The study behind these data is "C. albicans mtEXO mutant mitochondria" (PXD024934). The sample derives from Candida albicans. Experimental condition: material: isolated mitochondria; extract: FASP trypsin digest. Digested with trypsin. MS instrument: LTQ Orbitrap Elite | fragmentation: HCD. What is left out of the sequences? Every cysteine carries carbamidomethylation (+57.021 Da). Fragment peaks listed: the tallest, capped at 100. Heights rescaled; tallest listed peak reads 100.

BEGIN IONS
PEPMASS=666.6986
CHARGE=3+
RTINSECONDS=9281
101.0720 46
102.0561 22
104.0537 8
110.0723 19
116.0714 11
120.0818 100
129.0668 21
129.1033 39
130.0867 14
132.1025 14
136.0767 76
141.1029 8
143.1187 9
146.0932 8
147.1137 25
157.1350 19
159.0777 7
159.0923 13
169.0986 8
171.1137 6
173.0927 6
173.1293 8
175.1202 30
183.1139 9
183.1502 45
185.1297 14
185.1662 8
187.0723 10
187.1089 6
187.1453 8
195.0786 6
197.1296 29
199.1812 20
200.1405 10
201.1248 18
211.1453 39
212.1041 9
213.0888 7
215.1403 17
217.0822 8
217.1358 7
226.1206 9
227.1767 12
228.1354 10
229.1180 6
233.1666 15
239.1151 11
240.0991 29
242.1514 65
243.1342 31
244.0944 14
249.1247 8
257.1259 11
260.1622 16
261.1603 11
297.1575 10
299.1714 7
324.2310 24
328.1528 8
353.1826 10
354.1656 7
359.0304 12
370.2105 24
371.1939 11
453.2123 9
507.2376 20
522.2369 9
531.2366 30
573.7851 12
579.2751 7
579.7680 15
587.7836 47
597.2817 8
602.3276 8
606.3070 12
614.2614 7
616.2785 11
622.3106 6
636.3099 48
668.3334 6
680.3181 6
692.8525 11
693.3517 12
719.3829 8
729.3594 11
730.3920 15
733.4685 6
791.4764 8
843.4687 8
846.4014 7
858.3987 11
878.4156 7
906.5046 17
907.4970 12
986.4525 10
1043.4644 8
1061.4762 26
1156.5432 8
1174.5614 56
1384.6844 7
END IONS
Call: PAQYHTFSELPILIQQI (0.99)
Molecular formula: C94H144N22O26; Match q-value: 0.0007; Observed mass: 1997.074 Da
Peaks accounted for: 101.0720 [immonium Q], 102.0561 [immonium E], 110.0723 [immonium H], 120.0818 [immonium F], 132.1025 [y1], 136.0767 [immonium Y], 141.1029 [a2], 169.0986 [b2], 242.1514 [y2-H2O], 243.1342 [y2-NH3], 260.1622 [y2], 297.1575 [b3], 324.2310 [int LPI], 370.2105 [y3-H2O], 371.1939 [y3-NH3], 522.2369 [b9-H2O^2], 531.2366 [b9^2], 579.2751 [b5-H2O], 587.7836 [b10^2], 597.2817 [b5], 636.3099 [b11^2], 680.3181 [b6-H2O], 692.8525 [b12^2], 693.3517 [b12^2 13C], 1043.4644 [b9-H2O], 1061.4762 [b9], 1156.5432 [b10-H2O], 1174.5614 [b10]